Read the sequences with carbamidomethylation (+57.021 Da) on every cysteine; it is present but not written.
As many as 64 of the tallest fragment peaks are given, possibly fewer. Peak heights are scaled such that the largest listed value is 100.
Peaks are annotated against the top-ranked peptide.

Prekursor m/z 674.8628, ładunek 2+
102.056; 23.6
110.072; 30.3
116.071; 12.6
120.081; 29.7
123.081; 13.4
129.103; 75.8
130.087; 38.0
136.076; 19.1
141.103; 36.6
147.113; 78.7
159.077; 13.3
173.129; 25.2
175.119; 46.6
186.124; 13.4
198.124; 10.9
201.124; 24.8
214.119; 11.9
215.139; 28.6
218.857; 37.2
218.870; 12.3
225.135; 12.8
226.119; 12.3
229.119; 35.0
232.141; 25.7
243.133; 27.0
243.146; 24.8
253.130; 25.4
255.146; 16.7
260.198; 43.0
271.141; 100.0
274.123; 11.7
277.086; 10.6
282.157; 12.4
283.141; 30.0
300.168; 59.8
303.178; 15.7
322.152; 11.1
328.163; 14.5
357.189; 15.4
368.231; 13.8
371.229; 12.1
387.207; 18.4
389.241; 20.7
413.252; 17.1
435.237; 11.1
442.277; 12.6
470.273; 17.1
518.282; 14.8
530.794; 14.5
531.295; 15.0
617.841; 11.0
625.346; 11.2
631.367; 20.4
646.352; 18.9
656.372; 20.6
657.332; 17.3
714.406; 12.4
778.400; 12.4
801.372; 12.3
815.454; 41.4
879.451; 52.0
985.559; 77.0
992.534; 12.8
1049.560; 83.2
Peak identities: y1 (147.113); y2 (260.198); y3 (389.241); y4 (518.282); y5 (631.367); y6 (778.400); y7 (879.451); y8 (992.534); y9 (1049.560); y10++ (646.352); b2 (300.168); b3 (357.189); b4 (470.273); y1-H2O (129.103); y1-NH3 (130.087); y3-H2O (371.229); y6-CH4SO (714.406); y7-CH4SO (815.454); y9-CH4SO (985.559); b2-H2O (282.157); b2-NH3 (283.141); a4 (442.277); internal-K[GG]GI (413.252); imm(E) (102.056)
Possible peptides: {"GK[GG]GITM[Oxidation]LEEIK": 0.99}
Mods: a diglycine remnant of ubiquitin on K2 and oxidation on M6; Molecular formula: C57H101N15O20S; Calculated monoisotopic mass: 1347.7068 Da; Error: +3.1 ppm; Share of listed intensity explained: 48%; Backbone bonds with an ion: 10 of 10; Protein: Platelet-derived growth factor receptor alpha (PDGFRA, P16234); Location: 255-265; Species: Homo sapiens; Stretches of unproven order: none

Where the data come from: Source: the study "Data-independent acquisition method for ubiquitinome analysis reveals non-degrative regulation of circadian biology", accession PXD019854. Origin (species): Homo sapiens. The sample: strain: U2OS; material: cells; treatment: MG132 (proteasome inhibitor); dose: 10 µM; time: 4 h; medium: DMEM with 10% fetal bovine serum; extract: diGly (K-ε-GG) antibody enrichment; fraction: pool P2. The peptides come from proteins digested with trypsin. Fragment spectra were generated by HCD and measured on Q Exactive.